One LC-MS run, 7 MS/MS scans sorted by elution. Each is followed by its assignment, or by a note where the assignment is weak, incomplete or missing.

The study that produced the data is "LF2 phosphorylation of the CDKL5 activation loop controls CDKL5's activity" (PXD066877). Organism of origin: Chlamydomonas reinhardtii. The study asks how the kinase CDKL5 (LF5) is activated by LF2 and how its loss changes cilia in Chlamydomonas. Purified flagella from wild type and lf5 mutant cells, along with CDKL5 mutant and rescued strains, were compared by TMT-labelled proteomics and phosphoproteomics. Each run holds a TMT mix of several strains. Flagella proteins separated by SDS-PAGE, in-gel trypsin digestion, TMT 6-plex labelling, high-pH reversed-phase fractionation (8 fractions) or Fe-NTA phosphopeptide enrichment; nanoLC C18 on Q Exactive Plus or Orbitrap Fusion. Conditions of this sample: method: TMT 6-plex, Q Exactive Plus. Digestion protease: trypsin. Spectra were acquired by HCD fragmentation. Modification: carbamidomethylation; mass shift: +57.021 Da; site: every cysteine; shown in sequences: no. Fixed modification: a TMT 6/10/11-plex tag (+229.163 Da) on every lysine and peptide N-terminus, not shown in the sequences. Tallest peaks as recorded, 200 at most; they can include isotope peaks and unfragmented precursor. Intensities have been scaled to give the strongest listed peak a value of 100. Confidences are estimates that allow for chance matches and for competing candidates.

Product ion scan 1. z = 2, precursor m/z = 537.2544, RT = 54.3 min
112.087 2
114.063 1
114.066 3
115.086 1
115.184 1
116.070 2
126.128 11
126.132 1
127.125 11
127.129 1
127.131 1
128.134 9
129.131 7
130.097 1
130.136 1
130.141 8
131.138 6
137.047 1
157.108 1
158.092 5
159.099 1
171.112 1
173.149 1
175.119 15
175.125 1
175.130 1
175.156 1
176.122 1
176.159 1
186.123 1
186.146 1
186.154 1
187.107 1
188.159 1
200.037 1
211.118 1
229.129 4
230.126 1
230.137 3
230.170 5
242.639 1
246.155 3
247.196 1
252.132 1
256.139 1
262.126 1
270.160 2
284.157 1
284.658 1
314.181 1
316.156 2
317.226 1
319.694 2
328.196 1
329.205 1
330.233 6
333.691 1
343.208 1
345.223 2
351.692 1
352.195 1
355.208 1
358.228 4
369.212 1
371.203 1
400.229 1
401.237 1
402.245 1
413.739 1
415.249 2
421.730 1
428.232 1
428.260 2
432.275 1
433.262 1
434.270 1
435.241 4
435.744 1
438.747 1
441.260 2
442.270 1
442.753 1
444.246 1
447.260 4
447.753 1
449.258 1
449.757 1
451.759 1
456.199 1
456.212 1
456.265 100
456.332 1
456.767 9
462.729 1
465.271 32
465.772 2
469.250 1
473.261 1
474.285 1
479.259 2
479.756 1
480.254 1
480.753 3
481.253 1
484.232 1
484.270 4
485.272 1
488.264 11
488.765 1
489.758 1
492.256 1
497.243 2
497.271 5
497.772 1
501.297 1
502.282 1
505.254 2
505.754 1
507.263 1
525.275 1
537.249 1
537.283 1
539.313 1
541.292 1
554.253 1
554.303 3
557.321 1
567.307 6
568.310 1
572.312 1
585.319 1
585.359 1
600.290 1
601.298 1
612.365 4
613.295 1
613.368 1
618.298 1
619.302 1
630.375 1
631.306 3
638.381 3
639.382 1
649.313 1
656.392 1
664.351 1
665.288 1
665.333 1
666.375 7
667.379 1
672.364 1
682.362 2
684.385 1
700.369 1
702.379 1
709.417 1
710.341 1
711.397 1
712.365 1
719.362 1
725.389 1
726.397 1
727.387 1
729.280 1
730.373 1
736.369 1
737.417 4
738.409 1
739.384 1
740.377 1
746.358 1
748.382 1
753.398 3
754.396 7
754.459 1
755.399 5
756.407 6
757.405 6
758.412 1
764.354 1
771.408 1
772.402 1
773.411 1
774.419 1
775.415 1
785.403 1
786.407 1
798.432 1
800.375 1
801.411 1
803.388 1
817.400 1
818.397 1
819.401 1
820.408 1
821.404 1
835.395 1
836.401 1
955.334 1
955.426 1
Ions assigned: y1 +R (175.119), y2 +A (246.155), y3 +V (345.223), y4 +M[Oxidation] (492.256), b1 +Q (358.228), b2 +G (415.249), b4 +S[Phospho]M[Oxidation] (729.280), y1-H2O (157.108), y1-NH3 (158.092), y2-NH3 (229.129), y3-NH3 (328.196), y4-CH4SO (428.260), y6-H3PO4 (618.298), b3-H3PO4 (484.270), b4-H3PO4 (631.306), b4-CH4SO (665.288), b5-H3PO4 (730.373), b5-CH4SO (764.354), b6-H3PO4 (801.411), b6-CH4SO (835.395), a1 (330.233), a3 (554.253), p-H3PO4^2+ (488.264), p-CH4SO^2+ (505.254), p^2+ (537.249), Imm-R-NH3 (112.087), whole tag (230.170), reporter (126.128), reporter (126.132), reporter (127.125), reporter (127.129), reporter (127.131), reporter (128.134), reporter (129.131), reporter (130.136), reporter (130.141), reporter (131.138), b3-H3PO4 13C (485.272), p-H3PO4^2+ 13C (488.765), p-CH4SO^2+ 13C (505.754), y6-H3PO4 13C (619.302), b6-CH4SO 13C (836.401)
Ranked matches: {"QGS[Phospho]M[Oxidation]VAR": "almost certain"}

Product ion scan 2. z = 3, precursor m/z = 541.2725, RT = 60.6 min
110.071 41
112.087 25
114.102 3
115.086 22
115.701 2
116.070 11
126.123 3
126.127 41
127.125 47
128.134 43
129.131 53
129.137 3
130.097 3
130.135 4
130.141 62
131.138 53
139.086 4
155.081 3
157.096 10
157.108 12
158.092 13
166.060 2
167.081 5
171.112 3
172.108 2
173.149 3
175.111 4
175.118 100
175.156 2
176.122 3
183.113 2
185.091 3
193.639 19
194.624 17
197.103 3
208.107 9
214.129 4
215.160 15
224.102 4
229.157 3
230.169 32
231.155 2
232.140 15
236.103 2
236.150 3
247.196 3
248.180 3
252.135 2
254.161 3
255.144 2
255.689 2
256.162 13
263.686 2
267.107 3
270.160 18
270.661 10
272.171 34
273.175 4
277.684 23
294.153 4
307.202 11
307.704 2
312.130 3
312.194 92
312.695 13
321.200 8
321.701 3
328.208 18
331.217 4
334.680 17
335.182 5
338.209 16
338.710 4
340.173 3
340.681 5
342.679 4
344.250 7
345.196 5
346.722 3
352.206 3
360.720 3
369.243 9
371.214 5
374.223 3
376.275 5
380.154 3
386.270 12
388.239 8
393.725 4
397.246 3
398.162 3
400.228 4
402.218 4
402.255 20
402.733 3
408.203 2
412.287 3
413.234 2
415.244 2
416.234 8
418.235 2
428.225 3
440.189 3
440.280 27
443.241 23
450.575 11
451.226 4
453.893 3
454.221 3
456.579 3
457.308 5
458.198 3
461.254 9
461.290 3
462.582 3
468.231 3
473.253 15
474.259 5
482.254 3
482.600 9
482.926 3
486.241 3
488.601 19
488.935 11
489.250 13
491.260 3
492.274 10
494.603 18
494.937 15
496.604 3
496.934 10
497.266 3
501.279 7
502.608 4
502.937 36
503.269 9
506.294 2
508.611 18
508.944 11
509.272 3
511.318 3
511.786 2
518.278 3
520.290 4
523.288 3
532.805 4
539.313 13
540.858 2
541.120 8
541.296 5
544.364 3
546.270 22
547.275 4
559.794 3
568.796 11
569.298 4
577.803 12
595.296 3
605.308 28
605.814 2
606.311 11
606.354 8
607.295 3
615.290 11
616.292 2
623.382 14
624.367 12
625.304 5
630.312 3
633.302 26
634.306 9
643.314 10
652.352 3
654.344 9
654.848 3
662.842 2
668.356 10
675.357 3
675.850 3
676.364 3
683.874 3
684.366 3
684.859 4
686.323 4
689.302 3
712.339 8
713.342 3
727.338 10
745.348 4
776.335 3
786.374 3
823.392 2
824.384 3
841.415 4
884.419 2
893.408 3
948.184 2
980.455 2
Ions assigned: y1 +R (175.118), y2 +R (331.217), y3 +G (388.239), y3^2+ (194.624), y4^2+ +D (252.135), y8^2+ (451.226), b1 +R (386.270), b1^2+ (193.639), b2 +A (457.308), b2^2+ (229.157), b3^2+ +P (277.684), y1-H2O (157.108), y1-NH3 (158.092), y3-NH3 (371.214), y4-NH3 (486.241), y6-NH3 (686.323), y8-NH3 (884.419), b2-NH3 (440.280), b4-H3PO4 (623.382), b4-H3PO4^2+ (312.194), b5-H3PO4^2+ (360.720), b9-H3PO4^2+ (568.796), b11-H3PO4^2+ (675.357), p-H3PO4^3+ (508.611), internal EDGR (458.198), Imm-R-NH3 (112.087), whole tag (230.169), reporter (126.123), reporter (126.127), reporter (127.125), reporter (128.134), reporter (129.131), reporter (129.137), reporter (130.135), reporter (130.141), reporter (131.138), y1 13C (176.122), b4-H3PO4^2+ 13C (312.695), p-H3PO4^3+ 13C (508.944), b9-H3PO4^2+ 13C (569.298)
Ranked matches: {"RAPS[Phospho]PTAEDGRR": "highly likely", "RAPSPT[Phospho]AEDGRR": "less likely"}
Localization is not certain.

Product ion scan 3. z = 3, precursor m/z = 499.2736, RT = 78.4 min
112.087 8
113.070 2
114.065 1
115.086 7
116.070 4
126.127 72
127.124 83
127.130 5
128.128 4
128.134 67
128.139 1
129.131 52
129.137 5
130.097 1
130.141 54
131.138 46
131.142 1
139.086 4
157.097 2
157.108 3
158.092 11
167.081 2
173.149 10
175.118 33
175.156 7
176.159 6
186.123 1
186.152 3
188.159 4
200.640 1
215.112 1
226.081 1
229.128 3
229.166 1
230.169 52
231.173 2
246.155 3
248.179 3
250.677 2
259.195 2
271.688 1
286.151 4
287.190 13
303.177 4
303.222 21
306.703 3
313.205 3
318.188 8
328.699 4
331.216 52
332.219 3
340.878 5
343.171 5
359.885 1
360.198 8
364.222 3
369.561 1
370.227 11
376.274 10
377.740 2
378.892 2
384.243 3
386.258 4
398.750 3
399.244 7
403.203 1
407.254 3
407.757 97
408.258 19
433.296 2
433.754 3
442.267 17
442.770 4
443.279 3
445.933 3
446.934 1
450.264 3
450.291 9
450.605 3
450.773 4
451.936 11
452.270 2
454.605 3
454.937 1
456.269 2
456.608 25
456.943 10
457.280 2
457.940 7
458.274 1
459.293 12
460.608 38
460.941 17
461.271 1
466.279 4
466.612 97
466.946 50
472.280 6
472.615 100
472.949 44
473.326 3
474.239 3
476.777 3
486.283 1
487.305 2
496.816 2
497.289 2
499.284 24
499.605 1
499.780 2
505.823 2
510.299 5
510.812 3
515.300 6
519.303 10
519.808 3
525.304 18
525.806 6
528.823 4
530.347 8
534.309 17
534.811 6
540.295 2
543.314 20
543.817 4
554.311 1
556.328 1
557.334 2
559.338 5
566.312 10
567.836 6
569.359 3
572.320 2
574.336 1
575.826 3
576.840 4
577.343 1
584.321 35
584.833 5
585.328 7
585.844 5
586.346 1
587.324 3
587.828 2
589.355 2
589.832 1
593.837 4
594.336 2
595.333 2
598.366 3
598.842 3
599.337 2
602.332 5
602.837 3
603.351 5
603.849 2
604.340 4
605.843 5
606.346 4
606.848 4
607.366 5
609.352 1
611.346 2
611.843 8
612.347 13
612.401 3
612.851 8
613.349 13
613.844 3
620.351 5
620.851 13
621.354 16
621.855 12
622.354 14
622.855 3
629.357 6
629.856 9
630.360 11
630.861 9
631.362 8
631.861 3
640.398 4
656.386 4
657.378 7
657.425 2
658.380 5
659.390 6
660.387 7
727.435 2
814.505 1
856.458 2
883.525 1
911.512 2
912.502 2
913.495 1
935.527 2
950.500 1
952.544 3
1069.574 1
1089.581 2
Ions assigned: y1 +R (175.118), y2 +A (246.155), y3 +G (303.177), y4 +G (360.198), y6 +PK (814.505), y6^2+ (407.757), b1 +T (331.216), b3 +PS (515.300), y1-H2O (157.108), y1-NH3 (158.092), y2-NH3 (229.128), y3-NH3 (286.151), y4-NH3 (343.171), y6-NH3^2+ (399.244), y7-H3PO4 (883.525), y7-H3PO4^2+ (442.267), y9-H3PO4^2+ (534.309), b3-H2O (497.289), b4-H3PO4 (584.321), b8-H3PO4^2+ (576.840), a1 (303.222), a3 (487.305), p-H3PO4^3+ (466.612), internal PKGG (569.359), internal PKGGA (640.398), Imm-R-NH3 (112.087), whole tag (230.169), reporter (126.127), reporter (127.124), reporter (127.130), reporter (128.128), reporter (128.134), reporter (128.139), reporter (129.131), reporter (129.137), reporter (130.141), reporter (131.138), reporter (131.142), whole tag 13C (231.173), b1 13C (332.219), y6^2+ 13C (408.258), y7-H3PO4^2+ 13C (442.770), p-H3PO4^3+ 13C (466.946), y9-H3PO4^2+ 13C (534.811), b8-H3PO4^2+ 13C (577.343), b4-H3PO4 13C (585.328)
Ranked matches: {"TPSS[Phospho]PKGGAR": "almost certain"}

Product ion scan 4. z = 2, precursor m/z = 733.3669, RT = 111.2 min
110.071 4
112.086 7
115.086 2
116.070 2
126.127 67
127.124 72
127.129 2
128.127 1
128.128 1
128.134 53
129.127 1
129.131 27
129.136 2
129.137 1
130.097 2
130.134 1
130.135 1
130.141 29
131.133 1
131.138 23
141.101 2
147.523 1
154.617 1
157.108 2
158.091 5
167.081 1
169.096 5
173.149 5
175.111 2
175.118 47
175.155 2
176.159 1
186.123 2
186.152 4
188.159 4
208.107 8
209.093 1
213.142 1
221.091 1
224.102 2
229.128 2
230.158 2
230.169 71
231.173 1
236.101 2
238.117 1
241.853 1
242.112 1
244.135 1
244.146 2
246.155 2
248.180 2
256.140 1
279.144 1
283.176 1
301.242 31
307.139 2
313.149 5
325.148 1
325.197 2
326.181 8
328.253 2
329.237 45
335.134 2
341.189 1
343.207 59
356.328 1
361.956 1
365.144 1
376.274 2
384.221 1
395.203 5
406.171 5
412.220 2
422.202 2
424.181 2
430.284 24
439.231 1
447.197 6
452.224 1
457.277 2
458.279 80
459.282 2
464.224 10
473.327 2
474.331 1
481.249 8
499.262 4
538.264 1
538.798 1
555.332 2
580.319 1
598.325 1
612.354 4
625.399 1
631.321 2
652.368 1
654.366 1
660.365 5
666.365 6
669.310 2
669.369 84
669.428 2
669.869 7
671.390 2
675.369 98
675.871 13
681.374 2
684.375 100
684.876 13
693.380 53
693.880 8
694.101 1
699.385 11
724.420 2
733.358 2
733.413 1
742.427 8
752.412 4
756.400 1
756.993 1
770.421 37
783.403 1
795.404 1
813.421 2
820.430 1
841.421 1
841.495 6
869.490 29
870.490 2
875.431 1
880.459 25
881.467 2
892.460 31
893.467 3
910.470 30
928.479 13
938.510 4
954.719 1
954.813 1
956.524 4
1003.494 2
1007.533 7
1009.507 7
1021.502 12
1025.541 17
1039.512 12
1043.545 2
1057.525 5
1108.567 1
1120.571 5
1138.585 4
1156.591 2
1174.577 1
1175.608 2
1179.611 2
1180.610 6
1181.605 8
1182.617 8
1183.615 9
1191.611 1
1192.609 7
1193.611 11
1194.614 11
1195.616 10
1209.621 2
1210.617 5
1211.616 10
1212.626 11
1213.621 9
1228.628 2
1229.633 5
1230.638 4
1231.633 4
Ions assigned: y1 +R (175.118), y2 +A (246.155), y3 +P (343.207), b1 +V (329.237), b2 +E (458.279), b3 +P (555.332), b4 +G (612.354), b5 +S (699.385), b6 +A (770.421), b7 +V (869.490), b8 +S (956.524), y1-H2O (157.108), y1-NH3 (158.091), y2-NH3 (229.128), y3-H2O (325.197), y3-NH3 (326.181), y5-H3PO4 (499.262), y6-H3PO4 (598.325), y7-H3PO4 (669.369), y8-H3PO4 (756.400), y9-H3PO4 (813.421), y9-H2O^2+ (447.197), y10-H3PO4 (910.470), y11-H3PO4 (1039.512), b5-H2O (681.374), b6-H2O (752.412), b8-H2O (938.510), b9-H3PO4 (1025.541), a1 (301.242), a2 (430.284), a5 (671.390), a6 (742.427), a7 (841.495), p-H3PO4^2+ (684.375), p^2+ (733.358), internal PA-CO (141.101), internal PA (169.096), internal PGS-H2O (224.102), internal PGS (242.112), internal PGSA (313.149), internal PGSAV (412.220), Imm-R-NH3 (112.086), whole tag (230.169), reporter (126.127), reporter (127.124), reporter (127.129), reporter (128.127), reporter (128.128), reporter (128.134), reporter (129.127), reporter (129.131), reporter (129.136), reporter (129.137), reporter (130.134), reporter (130.135), reporter (130.141), reporter (131.133), reporter (131.138), whole tag 13C (231.173), b2 13C (459.282), p-H3PO4^2+ 13C (684.876), b7 13C (870.490)
Ranked matches: {"VEPGSAVSS[Phospho]PAR": "almost certain"}

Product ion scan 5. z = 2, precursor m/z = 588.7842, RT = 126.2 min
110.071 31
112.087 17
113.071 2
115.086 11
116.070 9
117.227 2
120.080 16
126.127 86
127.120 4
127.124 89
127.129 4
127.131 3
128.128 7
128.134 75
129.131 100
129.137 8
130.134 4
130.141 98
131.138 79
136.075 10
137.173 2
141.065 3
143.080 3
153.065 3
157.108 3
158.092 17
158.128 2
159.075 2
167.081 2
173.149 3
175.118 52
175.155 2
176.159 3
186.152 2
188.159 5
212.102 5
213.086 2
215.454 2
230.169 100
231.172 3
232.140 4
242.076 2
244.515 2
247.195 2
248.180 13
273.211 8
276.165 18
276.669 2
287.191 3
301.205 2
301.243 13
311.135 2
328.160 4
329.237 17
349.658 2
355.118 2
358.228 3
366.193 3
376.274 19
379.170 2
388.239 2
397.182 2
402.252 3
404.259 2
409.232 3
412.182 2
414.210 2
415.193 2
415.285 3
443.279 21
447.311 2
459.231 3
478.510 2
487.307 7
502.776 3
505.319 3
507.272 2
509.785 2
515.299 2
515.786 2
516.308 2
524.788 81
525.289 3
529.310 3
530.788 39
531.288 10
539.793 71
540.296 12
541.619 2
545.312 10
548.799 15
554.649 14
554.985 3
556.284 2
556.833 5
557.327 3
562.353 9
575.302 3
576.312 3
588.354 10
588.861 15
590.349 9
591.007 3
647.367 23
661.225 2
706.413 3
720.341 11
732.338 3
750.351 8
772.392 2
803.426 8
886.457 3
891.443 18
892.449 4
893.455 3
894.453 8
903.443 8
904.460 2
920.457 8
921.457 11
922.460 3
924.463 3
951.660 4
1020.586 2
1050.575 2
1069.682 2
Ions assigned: y1 +R (175.118), y2 +T (276.165), b1 +V (329.237), b2 +N (443.279), b4 +FG (647.367), y1-H2O (157.108), y1-NH3 (158.092), y7-H3PO4 (750.351), b6-H3PO4 (803.426), b7-H3PO4 (904.460), a1 (301.243), a2 (415.285), a3 (562.353), p-H3PO4^2+ (539.793), Imm-R-NH3 (112.087), Imm-F (120.080), whole tag (230.169), reporter (126.127), reporter (127.120), reporter (127.124), reporter (127.129), reporter (127.131), reporter (128.128), reporter (128.134), reporter (129.131), reporter (129.137), reporter (130.134), reporter (130.141), reporter (131.138), whole tag 13C (231.172), p-H3PO4^2+ 13C (540.296)
Ranked matches: {"VNFGSS[Phospho]TR": "more likely than not", "VNFGS[Phospho]STR": "less likely"}
Localization is not certain.

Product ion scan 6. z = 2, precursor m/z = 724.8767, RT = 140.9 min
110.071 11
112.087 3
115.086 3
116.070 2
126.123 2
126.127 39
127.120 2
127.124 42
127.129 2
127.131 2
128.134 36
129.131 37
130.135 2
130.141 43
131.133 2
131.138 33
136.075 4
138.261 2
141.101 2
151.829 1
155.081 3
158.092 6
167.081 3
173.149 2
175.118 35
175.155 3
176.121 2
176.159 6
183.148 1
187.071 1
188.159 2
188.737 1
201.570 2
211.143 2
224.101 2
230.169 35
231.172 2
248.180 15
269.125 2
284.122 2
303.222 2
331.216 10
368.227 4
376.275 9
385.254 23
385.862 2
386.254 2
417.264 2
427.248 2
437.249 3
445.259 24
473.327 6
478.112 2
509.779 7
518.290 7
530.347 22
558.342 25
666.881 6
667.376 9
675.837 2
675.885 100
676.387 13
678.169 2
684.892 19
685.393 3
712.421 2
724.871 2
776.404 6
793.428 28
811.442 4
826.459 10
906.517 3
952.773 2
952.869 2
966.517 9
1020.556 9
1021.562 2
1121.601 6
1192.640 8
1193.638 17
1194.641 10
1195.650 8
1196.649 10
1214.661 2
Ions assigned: y1 +R (175.118), y3 +PL (385.254), b1 +T (331.216), b2 +N (445.259), b3 +L (558.342), b5 +PG (712.421), b6 +N (826.459), y1-NH3 (158.092), y3-NH3 (368.227), y8-H3PO4 (793.428), y9-H3PO4 (906.517), y10-H3PO4 (1020.556), b2-H2O (427.248), b8-H3PO4 (966.517), a1 (303.222), a2 (417.264), a3 (530.347), p-H3PO4^2+ (675.885), p^2+ (724.871), internal PG (155.081), internal LP-CO (183.148), internal LP (211.143), internal PGN (269.125), Imm-R-NH3 (112.087), whole tag (230.169), reporter (126.123), reporter (126.127), reporter (127.120), reporter (127.124), reporter (127.129), reporter (127.131), reporter (128.134), reporter (129.131), reporter (130.135), reporter (130.141), reporter (131.133), reporter (131.138), y1 13C (176.121), whole tag 13C (231.172), y3 13C (386.254), p-H3PO4^2+ 13C (676.387), y10-H3PO4 13C (1021.562)
Ranked matches: {"TNLPGNAS[Phospho]PLR": "almost certain"}

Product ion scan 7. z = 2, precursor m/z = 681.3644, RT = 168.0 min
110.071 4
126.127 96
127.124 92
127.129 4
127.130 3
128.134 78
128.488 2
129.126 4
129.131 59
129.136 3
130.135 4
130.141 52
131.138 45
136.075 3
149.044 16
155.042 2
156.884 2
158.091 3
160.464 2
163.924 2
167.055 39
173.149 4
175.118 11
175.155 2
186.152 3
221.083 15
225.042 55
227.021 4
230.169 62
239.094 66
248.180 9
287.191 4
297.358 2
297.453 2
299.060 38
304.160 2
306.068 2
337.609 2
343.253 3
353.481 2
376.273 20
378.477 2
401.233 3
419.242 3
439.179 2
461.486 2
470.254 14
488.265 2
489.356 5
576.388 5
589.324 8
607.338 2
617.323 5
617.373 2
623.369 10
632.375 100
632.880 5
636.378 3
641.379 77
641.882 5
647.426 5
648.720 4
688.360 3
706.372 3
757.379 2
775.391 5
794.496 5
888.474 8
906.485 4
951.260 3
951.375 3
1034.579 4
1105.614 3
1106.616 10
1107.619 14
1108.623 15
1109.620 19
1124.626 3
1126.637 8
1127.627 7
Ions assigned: y1 +K (376.273), y2 +L (489.356), y3 +S (576.388), y4 +A (647.426), y5 +F (794.496), b1 +G (287.191), b3 +GG (401.233), b4-H3PO4 (470.254), b5-H3PO4 (617.323), b6-H3PO4 (688.360), b7-H3PO4 (775.391), b8-H3PO4 (888.474), p-H3PO4^2+ (632.375), whole tag (230.169), reporter (126.127), reporter (127.124), reporter (127.129), reporter (127.130), reporter (128.134), reporter (129.126), reporter (129.131), reporter (129.136), reporter (130.135), reporter (130.141), reporter (131.138), p-H3PO4^2+ 13C (632.880)
Ranked matches: {"GGGS[Phospho]FASLK": "almost certain"}